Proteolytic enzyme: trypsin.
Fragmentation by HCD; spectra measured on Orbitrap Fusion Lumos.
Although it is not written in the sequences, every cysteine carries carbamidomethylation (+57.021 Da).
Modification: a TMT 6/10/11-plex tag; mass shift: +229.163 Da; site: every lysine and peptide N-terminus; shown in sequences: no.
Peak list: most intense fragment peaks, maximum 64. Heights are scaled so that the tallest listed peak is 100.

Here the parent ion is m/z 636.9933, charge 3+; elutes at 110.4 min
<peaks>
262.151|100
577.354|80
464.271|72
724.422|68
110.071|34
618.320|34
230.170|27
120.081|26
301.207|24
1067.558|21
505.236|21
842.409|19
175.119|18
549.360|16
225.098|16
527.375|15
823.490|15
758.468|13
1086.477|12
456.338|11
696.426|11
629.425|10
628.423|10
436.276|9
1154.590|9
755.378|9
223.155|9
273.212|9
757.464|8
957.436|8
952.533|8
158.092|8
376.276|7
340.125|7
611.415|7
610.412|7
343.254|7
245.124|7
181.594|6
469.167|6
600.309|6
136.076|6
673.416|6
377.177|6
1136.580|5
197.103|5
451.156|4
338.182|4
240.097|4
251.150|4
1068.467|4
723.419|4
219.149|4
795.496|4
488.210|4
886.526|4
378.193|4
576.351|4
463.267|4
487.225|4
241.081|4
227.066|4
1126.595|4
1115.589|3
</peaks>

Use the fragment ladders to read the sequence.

Precursor neutral mass is 1907.958 Da (m/z 636.9933, charge state 3+).

The y series goes from the C-terminus, and its starting value is water plus a proton (19.018):
y1 175.119: +156.101 = R
y2 262.151: +87.032 = S
y3 377.177: +115.026 = D
y4 505.236: +128.059 = Q
y5 618.320: +113.084 = L/I
y6 755.378: +137.058 = H
y7 842.409: +87.031 = S
y8 957.436: +115.027 = D
y9 1086.477: +129.041 = E
Step from the last y ion to MH+: 822.49 = a gap of unknown composition

b ions read from the N-terminal end; the starting point is a proton (1.007):
b1 301.207: +300.200 = A with the terminal +229.16
b2 464.271: +163.064 = Y
b3 577.354: +113.083 = L/I
b4 724.422: +147.068 = F
b5 823.490: +99.068 = V
b6 952.533: +129.043 = E
b7 1067.558: +115.025 = D
b8 1154.590: +87.032 = S

The matching peptide is AYIFVEDSHIQDSR; 1907.958 Da is its calculated mass. The masses do not tell L from I, so that choice is not read from the ladders.

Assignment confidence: 99%
Matched peaks: immonium H (110.071), immonium F (120.081), immonium Y (136.076), y(1)-NH3 (158.092), y(1) (175.119), int. SH-CO (197.103), int. HI-CO (223.155), int. SH (225.098), intact tag (230.170), y(2)-NH3 (245.124), int. HI (251.150), y(2) (262.151), a(1) (273.212), b(1) (301.207), int. SHI (338.182), int. DSH (340.125), y(3) (377.177), y(6)(2+) (378.193), a(2) (436.276), b(2) (464.271), int. EDSH (469.167), y(4)-H2O (487.225), y(4)-NH3 (488.210), y(4) (505.236), a(3) (549.360), b(3) (577.354), y(5)-H2O (600.309), y(5) (618.320), a(4) (696.426), b(4) (724.422), y(6) (755.378), a(5) (795.496), b(5) (823.490), y(7) (842.409), b(6) (952.533), y(8) (957.436), b(7) (1067.558), y(9)-H2O (1068.467), y(9) (1086.477), a(8) (1126.595), b(8)-H2O (1136.580), b(8) (1154.590)